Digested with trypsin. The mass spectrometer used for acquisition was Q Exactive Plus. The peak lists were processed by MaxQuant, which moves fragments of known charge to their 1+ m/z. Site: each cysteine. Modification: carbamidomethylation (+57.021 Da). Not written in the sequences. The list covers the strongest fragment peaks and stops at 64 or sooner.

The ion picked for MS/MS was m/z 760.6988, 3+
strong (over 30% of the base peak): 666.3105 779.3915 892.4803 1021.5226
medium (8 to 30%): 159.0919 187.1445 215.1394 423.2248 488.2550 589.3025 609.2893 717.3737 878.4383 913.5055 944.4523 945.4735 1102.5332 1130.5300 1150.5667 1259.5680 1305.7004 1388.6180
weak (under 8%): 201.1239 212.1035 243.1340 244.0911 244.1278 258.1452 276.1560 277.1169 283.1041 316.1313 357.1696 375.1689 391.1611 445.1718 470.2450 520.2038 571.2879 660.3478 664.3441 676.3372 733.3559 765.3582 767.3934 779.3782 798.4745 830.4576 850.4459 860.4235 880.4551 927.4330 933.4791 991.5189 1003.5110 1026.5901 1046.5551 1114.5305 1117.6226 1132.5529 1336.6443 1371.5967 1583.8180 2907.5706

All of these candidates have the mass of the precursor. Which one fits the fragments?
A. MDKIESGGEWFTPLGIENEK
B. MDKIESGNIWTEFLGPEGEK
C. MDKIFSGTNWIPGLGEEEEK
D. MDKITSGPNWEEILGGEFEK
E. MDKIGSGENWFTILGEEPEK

D.

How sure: 0.99
Marked peaks:
| m/z | ion |
|---|---|
| 159.0919 | immonium W |
| 187.1445 | internal IT-CO |
| 212.1035 | internal PN |
| 215.1394 | internal IT |
| 243.1340 | internal EI |
| 244.0911 | internal GGE |
| 244.1278 | internal DK |
| 258.1452 | y2-H2O |
| 276.1560 | y2 |
| 277.1169 | internal EF |
| 316.1313 | internal WE |
| 375.1689 | b3 |
| 391.1611 | internal GGEF |
| 423.2248 | y3 |
| 445.1718 | internal WEE |
| 470.2450 | b4-H2O |
| 488.2550 | b4 |
| 571.2879 | b5-H2O |
| 589.3025 | b5 |
| 609.2893 | y5 |
| 666.3105 | y6 |
| 676.3372 | b6 |
| 733.3559 | b7 |
| 779.3915 | y7 |
| 892.4803 | y8 |
| 927.4330 | b9-NH3 |
| 944.4523 | b9 |
| 1003.5110 | y9-H2O |
| 1021.5226 | y9 |
| 1102.5332 | a10 |
| 1130.5300 | b10 |
| 1132.5529 | y10-H2O |
| 1150.5667 | y10 |
| 1259.5680 | b11 |
| 1336.6443 | y11 |
| 1371.5967 | b12-NH3 |
| 1388.6180 | b12 |